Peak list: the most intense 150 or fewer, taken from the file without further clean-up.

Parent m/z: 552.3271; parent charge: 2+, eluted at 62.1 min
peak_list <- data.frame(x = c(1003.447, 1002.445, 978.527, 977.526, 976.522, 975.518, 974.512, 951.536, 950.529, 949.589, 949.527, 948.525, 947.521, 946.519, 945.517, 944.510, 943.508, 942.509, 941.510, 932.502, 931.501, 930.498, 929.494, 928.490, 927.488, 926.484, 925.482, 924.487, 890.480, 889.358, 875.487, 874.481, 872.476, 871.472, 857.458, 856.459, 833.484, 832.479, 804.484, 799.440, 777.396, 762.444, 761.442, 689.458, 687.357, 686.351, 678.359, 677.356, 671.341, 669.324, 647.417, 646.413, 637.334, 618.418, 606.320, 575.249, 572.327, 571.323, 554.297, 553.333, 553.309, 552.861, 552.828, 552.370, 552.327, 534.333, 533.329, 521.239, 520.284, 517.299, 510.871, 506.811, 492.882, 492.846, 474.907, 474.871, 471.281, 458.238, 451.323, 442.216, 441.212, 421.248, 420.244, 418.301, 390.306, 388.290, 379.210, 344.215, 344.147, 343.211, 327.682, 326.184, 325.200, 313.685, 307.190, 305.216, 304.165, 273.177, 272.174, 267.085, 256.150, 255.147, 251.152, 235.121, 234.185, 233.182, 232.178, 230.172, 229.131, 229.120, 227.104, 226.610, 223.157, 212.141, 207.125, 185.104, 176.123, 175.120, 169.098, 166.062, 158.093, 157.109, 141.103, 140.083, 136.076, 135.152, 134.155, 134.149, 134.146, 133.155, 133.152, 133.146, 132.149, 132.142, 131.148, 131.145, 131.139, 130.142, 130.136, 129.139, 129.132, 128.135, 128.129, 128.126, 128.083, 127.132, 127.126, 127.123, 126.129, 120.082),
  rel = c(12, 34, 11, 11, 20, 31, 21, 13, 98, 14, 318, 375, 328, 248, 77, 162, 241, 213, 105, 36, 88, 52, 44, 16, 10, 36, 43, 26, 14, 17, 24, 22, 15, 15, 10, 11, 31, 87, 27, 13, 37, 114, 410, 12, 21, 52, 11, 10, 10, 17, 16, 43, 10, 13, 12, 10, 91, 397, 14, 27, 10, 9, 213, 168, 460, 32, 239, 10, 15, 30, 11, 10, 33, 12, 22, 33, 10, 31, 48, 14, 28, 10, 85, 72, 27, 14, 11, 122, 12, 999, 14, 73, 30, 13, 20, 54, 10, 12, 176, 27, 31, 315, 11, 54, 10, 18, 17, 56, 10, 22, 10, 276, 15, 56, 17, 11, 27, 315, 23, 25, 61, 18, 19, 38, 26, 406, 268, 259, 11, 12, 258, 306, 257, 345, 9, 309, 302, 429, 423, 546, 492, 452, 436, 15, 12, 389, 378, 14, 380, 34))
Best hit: (tmtpro)-LDIDAPR, probability 99%
Chemical formula: C42[13C]7H83N11[15N]2O15
Calculated monoisotopic mass: 1102.6307 Da
Precursor mass error: +8.1 ppm
Intensity explained: 73%
Backbone bonds with an ion: 6 of 6
Source protein: SEC14-like protein 1 (Sec14l1, A8Y5H7)
Measured neutral mass: 1102.640 Da
Stretches of unproven order: none
What each peak is:
| m/z | ion |
|---|---|
| 175.120 | y1 |
| 272.174 | y2 |
| 343.211 | y3 |
| 458.238 | y4 |
| 571.323 | y5 |
| 686.351 | y6 |
| 418.301 | b1 |
| 533.329 | b2 |
| 646.413 | b3 |
| 761.442 | b4 |
| 832.479 | b5 |
| 157.109 | y1-H2O |
| 158.093 | y1-NH3 |
| 255.147 | y2-NH3 |
| 325.200 | y3-H2O |
| 326.184 | y3-NH3 |
| 441.212 | y4-NH3 |
| 554.297 | y5-NH3 |
| 669.324 | y6-NH3 |
| 390.306 | a1 |
| 618.418 | a3 |
| 804.484 | a5 |
| 552.327 | prec++ |
| 141.103 | internal AP-CO |
| 169.098 | internal AP |
| 229.120 | internal DI |
| 344.147 | internal DID |
| 305.216 | whole tag |
| 126.129 | reporter ion |
| 127.123 | reporter ion |
| 127.126 | reporter ion |
| 127.132 | reporter ion |
| 128.126 | reporter ion |
| 128.129 | reporter ion |
| 128.135 | reporter ion |
| 129.132 | reporter ion |
| 129.139 | reporter ion |
| 130.136 | reporter ion |
| 130.142 | reporter ion |
| 131.139 | reporter ion |
| 131.145 | reporter ion |
| 131.148 | reporter ion |
| 132.142 | reporter ion |
| 132.149 | reporter ion |
| 133.146 | reporter ion |
| 133.152 | reporter ion |
| 133.155 | reporter ion |
| 134.146 | reporter ion |
| 134.149 | reporter ion |
| 134.155 | reporter ion |
| 135.152 | reporter ion |
| 176.123 | y1 M+1 |
| 256.150 | y2-NH3 M+1 |
| 273.177 | y2 M+1 |
| 344.215 | y3 M+1 |
| 442.216 | y4-NH3 M+1 |
| 534.333 | b2 M+1 |
| 552.828 | prec++ M+1 |
| 553.333 | prec++ M+2 |
| 572.327 | y5 M+1 |
| 647.417 | b3 M+1 |
| 687.357 | y6 M+1 |
| 762.444 | b4 M+1 |
| 833.484 | b5 M+1 |

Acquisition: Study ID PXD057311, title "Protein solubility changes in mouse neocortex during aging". Sample species: Mus musculus. Digestion of the proteins employed trypsin. Instrument = Orbitrap Exploris 480; fragmentation = HCD.